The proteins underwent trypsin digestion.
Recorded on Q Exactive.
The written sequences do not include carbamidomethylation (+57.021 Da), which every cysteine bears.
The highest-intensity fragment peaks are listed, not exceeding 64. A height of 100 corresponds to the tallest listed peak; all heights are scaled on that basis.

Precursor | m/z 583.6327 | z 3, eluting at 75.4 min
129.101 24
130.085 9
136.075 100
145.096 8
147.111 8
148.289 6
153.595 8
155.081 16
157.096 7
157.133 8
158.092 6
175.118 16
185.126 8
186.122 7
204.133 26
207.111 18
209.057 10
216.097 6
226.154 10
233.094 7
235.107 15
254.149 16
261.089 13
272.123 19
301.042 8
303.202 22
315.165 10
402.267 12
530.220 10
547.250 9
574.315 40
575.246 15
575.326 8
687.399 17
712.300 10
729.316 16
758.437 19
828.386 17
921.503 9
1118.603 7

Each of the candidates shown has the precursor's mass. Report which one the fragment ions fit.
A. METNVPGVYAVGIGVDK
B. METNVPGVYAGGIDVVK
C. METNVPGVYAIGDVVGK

Final answer: C, METNVPGVYAIGDVVGK.

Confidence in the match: very high
Interpreted peaks:
imm(Y): 136.08
y6: 574.32
y2: 204.13
y1-18: 129.10
y3: 303.20
y8: 758.44
int(GDV): 272.12
int(YA-28): 207.11
y7: 687.40
b8: 828.39
int(VPG): 254.15
int(PG): 155.08
b7: 729.32
b5: 575.25
int(YA): 235.11
b2: 261.09
y4: 402.27
int(TNV): 315.17
b7-17: 712.30
y9: 921.50
y1-17: 130.09
a5: 547.25
int(AI): 185.13
int(AI-28): 157.13
y1: 147.11
y2-18: 186.12
int(GV): 157.10
a2: 233.09
int(TN): 216.10